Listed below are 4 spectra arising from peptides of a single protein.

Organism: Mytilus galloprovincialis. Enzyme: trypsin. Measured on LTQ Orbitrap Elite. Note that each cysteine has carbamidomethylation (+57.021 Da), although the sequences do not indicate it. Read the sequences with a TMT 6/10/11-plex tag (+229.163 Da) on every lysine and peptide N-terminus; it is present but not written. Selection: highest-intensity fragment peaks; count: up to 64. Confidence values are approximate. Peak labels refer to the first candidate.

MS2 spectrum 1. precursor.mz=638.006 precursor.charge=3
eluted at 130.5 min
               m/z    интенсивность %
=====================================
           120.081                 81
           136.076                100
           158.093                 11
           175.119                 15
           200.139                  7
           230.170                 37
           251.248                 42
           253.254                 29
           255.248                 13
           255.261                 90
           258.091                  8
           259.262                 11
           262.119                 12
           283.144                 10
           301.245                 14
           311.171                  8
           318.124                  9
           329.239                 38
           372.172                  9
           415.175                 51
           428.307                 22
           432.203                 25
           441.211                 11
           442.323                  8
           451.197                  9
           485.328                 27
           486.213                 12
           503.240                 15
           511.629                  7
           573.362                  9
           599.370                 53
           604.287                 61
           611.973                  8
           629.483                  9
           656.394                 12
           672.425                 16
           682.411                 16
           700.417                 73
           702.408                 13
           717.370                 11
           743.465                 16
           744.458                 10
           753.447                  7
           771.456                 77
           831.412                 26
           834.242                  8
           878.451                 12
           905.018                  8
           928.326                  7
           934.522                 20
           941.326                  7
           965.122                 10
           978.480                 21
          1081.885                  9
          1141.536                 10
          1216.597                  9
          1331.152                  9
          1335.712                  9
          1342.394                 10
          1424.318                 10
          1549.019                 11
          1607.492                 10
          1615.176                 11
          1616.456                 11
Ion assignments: {"y1": 175.12, "y3": 432.20, "y4": 503.24, "y5": 604.29, "y6": 717.37, "y7": 831.41, "y8": 978.48, "y9": 1141.54, "b1": 329.24, "b2": 428.31, "b3": 485.33, "b4": 599.37, "b5": 700.42, "b6": 771.46, "b7": 934.52, "y1-NH3": 158.09, "y2-NH3": 318.12, "y3-NH3": 415.18, "y4-NH3": 486.21, "b5-H2O": 682.41, "b6-H2O": 753.45, "a1": 301.25, "a5": 672.43, "a6": 743.47, "PC internal": 258.09, "FN internal": 262.12, "imm F": 120.08, "imm Y": 136.08, "tag ion": 230.17}
Rank 1: VVGNTAYFNITAPCR
Conf.: confident, 99%

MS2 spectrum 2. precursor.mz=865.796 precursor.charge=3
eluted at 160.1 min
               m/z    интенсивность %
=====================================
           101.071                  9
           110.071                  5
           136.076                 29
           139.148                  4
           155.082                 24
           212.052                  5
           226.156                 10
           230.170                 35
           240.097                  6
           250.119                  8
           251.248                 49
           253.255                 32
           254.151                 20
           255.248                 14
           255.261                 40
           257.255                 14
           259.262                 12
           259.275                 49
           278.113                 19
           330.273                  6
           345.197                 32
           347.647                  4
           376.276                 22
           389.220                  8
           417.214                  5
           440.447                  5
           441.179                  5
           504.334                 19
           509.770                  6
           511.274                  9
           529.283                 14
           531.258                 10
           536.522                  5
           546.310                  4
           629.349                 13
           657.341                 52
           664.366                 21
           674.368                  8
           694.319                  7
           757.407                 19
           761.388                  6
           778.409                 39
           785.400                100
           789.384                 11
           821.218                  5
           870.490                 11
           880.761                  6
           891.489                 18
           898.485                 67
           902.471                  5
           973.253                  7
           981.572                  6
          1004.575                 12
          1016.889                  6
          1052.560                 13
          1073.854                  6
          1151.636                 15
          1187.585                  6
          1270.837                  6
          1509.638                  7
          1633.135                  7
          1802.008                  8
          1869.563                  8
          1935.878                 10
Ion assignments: {"y1": 376.28, "y2": 504.33, "y3": 664.37, "y4": 778.41, "y5": 891.49, "y6": 1004.58, "b1": 345.20, "b3": 529.28, "b4": 657.34, "b5": 785.40, "b6": 898.49, "b8": 1052.56, "b9": 1151.64, "y4-NH3": 761.39, "b3-H2O": 511.27, "a4": 629.35, "a5": 757.41, "a6": 870.49, "PG internal": 155.08, "YN-CO internal": 250.12, "PGV internal": 254.15, "YN internal": 278.11, "PGVY internal": 417.21, "YNY internal": 441.18, "PGVYN internal": 531.26, "PGVYNY internal": 694.32, "imm Q": 101.07, "imm Y": 136.08, "tag ion": 230.17}
Rank 1: DPSQQLPGVYNYLINCQK
Conf.: confident, 99%

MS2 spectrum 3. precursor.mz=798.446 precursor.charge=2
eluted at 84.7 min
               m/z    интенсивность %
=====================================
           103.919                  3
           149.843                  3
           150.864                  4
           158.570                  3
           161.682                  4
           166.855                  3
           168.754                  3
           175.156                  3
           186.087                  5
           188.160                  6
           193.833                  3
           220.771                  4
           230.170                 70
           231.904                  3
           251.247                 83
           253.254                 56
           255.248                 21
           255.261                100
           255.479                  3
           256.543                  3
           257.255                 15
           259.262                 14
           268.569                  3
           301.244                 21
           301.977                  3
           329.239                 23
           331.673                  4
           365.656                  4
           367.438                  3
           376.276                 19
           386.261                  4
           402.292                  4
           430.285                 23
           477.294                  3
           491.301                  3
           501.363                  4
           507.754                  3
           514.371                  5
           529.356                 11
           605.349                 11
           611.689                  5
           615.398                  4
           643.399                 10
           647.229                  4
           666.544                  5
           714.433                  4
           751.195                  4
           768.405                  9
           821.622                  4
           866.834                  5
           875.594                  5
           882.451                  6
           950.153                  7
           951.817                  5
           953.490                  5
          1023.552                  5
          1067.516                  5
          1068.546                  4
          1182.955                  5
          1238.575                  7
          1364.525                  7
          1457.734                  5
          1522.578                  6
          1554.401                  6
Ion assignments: {"y1": 376.28, "y2": 491.30, "y4": 605.35, "y5": 768.41, "y6": 882.45, "y7": 953.49, "y8": 1067.52, "b1": 329.24, "b2": 430.29, "b3": 529.36, "b4": 643.40, "b5": 714.43, "a1": 301.24, "a2": 402.29, "a3": 501.36, "tag ion": 230.17}
Rank 1: VTVNANYGGDK
Conf.: confident, 99%

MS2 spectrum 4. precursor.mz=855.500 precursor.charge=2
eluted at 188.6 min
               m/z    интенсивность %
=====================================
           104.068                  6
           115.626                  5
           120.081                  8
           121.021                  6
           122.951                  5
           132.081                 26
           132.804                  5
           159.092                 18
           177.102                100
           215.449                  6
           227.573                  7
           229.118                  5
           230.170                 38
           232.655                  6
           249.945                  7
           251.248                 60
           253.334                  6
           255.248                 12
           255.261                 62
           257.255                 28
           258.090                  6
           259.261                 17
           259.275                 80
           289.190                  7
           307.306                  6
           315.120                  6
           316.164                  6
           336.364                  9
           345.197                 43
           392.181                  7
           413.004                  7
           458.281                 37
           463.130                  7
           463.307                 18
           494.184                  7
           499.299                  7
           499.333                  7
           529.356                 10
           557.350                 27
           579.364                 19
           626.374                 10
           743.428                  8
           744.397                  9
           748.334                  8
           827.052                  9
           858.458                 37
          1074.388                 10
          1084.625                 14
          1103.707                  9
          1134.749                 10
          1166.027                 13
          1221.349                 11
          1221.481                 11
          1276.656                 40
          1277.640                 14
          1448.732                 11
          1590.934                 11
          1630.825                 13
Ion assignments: {"y2": 463.31, "y3": 626.37, "b1": 345.20, "b2": 458.28, "b3": 557.35, "b4": 743.43, "b5": 858.46, "b7": 1084.63, "a3": 529.36, "imm W": 159.09, "tag ion": 230.17}
Rank 1: DLVWDLIYSK
Conf.: confident, 99%

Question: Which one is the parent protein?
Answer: Transglutaminase-like domain-containing protein (MGAL_10B086807, A0A8B6H439).

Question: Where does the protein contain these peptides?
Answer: DLVWDLIYSK (670-679), VVGNTAYFNITAPCR (1036-1050), DPSQQLPGVYNYLINCQK (1185-1202), VTVNANYGGDK (1285-1295).

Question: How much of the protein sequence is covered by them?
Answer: The coverage comes to 54 of 1306 residues, or 4%.